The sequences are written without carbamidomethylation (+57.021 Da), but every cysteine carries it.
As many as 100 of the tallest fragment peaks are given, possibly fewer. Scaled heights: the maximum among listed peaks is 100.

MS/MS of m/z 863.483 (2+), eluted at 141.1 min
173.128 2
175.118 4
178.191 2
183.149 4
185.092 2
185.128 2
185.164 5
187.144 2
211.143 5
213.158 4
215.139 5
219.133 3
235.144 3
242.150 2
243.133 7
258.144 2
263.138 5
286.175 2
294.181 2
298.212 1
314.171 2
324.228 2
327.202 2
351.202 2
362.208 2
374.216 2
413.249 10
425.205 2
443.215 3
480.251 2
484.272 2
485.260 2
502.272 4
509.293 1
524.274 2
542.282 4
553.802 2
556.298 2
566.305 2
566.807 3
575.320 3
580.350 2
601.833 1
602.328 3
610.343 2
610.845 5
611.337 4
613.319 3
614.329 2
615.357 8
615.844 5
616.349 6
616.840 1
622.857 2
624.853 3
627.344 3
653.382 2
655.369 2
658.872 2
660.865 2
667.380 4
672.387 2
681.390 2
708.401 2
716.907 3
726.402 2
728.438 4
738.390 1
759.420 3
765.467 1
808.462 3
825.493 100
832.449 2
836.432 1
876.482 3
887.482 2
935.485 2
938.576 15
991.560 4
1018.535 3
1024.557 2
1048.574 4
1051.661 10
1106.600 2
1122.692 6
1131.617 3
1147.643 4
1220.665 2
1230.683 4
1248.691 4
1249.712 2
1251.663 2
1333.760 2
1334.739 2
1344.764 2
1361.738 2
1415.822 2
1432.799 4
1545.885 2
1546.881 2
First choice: IEIEAVAIQGPLTTASL
Assignment confidence: 90%
Chemical formula: C77H132N18O26 | Monoisotopic mass: 1724.9560 Da | From protein: 2-iminobutanoate/2-iminopropanoate deaminase (RIDA, P52758) | Location: 121-137 | Organism: Homo sapiens | Measured neutral mass: 1724.951 Da | Order taken from the database: I1-E2, I3-E4, P11-A15, S16-L17
Peaks accounted for:
y2 219.13
y8 759.42
y9 887.48
b2 243.13
b4 485.26
b5 556.30
b6 655.37
b7 726.40
b10 1024.56
b7-H2O 708.40
a2 215.14

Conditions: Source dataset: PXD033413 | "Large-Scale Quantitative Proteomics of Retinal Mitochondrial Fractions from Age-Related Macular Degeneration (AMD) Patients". This one is from Homo sapiens. Experimental condition: material: retinal pigment epithelium, organelle-enriched fraction; clinical group: early AMD (Minnesota Grading System stage 2). The peptides result from digestion with trypsin. Instrument = Orbitrap Fusion Lumos.